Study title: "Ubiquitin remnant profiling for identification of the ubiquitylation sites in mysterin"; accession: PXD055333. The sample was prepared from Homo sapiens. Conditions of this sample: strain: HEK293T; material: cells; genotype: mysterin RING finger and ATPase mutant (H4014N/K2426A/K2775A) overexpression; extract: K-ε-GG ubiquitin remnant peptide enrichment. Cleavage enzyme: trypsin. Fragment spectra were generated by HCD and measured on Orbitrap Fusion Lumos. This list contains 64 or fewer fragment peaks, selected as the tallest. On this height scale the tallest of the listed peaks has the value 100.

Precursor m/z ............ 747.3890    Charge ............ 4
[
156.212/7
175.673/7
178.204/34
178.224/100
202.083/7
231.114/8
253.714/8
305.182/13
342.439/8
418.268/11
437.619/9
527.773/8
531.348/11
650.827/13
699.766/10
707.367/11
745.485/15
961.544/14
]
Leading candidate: IREESNTK[+114.0429]IDLPAENSNSETIIITGK - 90%
Mods: a diglycine remnant of ubiquitin on K8
Theoretical neutral mass: 2985.5255 Da
Bonds covered: 7 of 25
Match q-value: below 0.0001
Protein match: Vigilin (HDLBP, Q00341)
Position in protein: 607-632
Measured neutral mass: 2985.527 Da
Fragment annotation: 305.182: y3 | 418.268: y4 | 527.773: b8-H2O++ | 531.348: y5 | 650.827: b10++ | 707.367: b11++ | 745.485: y7 | 961.544: y9